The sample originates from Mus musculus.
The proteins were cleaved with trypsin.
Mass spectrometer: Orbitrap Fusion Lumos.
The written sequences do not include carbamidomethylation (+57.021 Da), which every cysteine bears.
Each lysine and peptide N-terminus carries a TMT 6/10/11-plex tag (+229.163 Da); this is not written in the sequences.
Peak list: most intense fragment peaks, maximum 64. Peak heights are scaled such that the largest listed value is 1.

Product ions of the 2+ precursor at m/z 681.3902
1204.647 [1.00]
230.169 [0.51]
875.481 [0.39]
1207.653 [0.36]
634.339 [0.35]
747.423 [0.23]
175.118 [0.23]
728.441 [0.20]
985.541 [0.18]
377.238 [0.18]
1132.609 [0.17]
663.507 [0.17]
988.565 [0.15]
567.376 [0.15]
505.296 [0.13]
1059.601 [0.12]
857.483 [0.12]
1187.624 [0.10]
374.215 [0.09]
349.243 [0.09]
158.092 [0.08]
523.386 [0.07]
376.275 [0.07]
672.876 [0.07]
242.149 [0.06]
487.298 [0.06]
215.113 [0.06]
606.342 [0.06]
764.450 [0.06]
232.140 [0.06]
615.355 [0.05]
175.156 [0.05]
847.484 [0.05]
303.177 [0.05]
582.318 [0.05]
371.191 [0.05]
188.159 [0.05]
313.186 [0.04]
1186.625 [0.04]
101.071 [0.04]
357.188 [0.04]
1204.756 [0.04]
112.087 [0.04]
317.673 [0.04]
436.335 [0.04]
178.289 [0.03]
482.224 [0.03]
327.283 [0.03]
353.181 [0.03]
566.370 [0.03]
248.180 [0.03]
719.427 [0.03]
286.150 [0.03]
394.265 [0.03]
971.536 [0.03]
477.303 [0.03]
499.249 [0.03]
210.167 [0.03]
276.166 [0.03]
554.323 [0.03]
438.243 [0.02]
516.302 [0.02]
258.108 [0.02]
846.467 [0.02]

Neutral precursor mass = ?
(m/z − 1.00728) × 2 = 1360.766 Da.

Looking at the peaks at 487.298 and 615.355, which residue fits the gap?
The spacing comes out at 128.057. That corresponds to glutamine (Q), residue mass 128.059.

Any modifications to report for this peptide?
No modification to report.

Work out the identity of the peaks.
m/z 230.169: cleaved tag
m/z 875.481: b5
m/z 634.339: b3
m/z 747.423: b4
m/z 175.118: y1
m/z 728.441: y7
m/z 985.541: y9
m/z 377.238: b1
m/z 988.565: b6
m/z 505.296: b2
m/z 1059.601: b7
m/z 857.483: y8
m/z 374.215: y4
m/z 349.243: a1
m/z 158.092: y1-NH3
m/z 672.876: p-NH3^2
m/z 242.149: internal-LQ
m/z 487.298: y5
m/z 215.113: y2-NH3
m/z 606.342: a3
m/z 232.140: y2
m/z 615.355: y6
m/z 847.484: a5
m/z 303.177: y3
m/z 371.191: internal-QEL
m/z 313.186: internal-QLA
m/z 101.071: immonium Q
m/z 357.188: y4-NH3
m/z 112.087: immonium R-NH3
m/z 353.181: internal-QEL-H2O
m/z 719.427: a4
m/z 286.150: y3-NH3
m/z 971.536: b6-NH3
m/z 477.303: a2
m/z 499.249: internal-QELQ
m/z 258.108: internal-QE

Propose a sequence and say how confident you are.
FQELQLAAGR 99%

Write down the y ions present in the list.
y1, y2, y3, y4, y5, y6, y7, y8 and y9.

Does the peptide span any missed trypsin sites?
None.

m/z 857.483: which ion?
m/z 857.483: y8, the last 8 residues (ELQLAAGR), charge 1+.

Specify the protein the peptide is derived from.
Keratin, type II cytoskeletal 73 (Krt73, Q6NXH9), residues 328 to 337 (other genes whose proteins hold it: 1).